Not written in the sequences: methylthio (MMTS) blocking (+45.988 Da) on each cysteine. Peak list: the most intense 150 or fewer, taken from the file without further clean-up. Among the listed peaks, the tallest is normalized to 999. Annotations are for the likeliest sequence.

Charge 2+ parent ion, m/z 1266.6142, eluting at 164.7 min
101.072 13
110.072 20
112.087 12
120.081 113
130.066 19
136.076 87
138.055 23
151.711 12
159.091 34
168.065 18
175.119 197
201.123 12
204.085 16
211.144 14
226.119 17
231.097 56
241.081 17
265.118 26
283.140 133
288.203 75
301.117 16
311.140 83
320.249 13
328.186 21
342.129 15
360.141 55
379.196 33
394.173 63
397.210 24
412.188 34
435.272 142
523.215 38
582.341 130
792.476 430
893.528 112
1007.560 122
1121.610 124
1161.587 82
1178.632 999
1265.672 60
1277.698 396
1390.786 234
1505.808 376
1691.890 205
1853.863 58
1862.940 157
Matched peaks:
y1: 175.119
y2: 288.203
y3: 435.272
y4: 582.341
y6: 792.476
y7: 893.528
y8: 1007.560
y9: 1121.610
y10: 1178.632
y11: 1277.698
y12: 1390.786
y13: 1505.808
y14: 1691.890
y16: 1862.940
b2: 311.140
b3: 412.188
b3-H2O: 394.173
b4-H2O: 523.215
PI internal: 211.144
TE internal: 231.097
YT internal: 265.118
EGN internal: 301.117
DLV internal: 328.186
TEE-H2O internal: 342.129
TEE internal: 360.141
imm. R-NH3: 112.087
imm. F: 120.081
imm. Y: 136.076
imm. W: 159.091
Assignment: FYTEEGNWDLVGNNTPIFFIR
Estimated confidence: 99%
Alternatives: nothing close
Monoisotopic mass: 2531.2121 Da; Precursor mass error: +0.7 ppm; Bond coverage: 16 of 20; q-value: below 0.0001; Order taken from the database: F1-Y2, G6-N7, P16-I17

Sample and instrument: Sample from Gallus gallus. Protein cleavage by trypsin. The peptides were measured on Q Exactive.